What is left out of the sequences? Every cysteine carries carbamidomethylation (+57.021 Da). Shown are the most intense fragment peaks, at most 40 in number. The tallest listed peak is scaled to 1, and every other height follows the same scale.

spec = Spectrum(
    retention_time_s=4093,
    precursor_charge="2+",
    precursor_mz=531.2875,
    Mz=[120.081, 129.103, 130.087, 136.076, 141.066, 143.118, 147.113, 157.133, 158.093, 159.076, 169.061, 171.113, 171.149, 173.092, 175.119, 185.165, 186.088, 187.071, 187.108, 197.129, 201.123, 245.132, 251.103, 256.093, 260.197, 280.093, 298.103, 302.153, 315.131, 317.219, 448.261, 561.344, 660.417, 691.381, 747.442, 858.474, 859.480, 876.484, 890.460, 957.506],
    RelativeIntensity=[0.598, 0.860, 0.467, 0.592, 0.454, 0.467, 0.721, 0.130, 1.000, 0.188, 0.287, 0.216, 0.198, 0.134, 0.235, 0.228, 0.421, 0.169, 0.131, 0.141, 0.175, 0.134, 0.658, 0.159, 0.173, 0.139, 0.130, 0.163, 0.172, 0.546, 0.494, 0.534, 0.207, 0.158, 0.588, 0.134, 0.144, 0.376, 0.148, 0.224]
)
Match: NAESVLMGIK (prob. 99%)
PTMs: none
Formula: C45H80N12O15S
Calculated monoisotopic mass: 1060.5587 Da
Share of listed intensity explained: 64%
Backbone bonds with an ion: 8 of 9
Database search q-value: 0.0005
Observed mass: 1060.560 Da
Fragment annotation: 147.11 (y1) | 260.20 (y2) | 317.22 (y3) | 448.26 (y4) | 561.34 (y5) | 660.42 (y6) | 747.44 (y7) | 876.48 (y8) | 186.09 (b2) | 315.13 (b3) | 129.10 (y1-H2O) | 130.09 (y1-NH3) | 858.47 (y8-H2O) | 169.06 (b2-NH3) | 298.10 (b3-NH3) | 158.09 (a2) | 143.12 (int(GI-CO)) | 171.11 (int(GI)) | 187.11 (int(SV)) | 245.13 (int(LM)) | 302.15 (int(LMG)) | 859.48 (y8-H2O isotope)

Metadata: Sample details: organism: Clostridium kluyveri-dominated enrichment culture; material: cell pellet; medium: mineral medium. The enzyme used for digestion was trypsin. Instrument used: Q Exactive. Fragmentation used: HCD.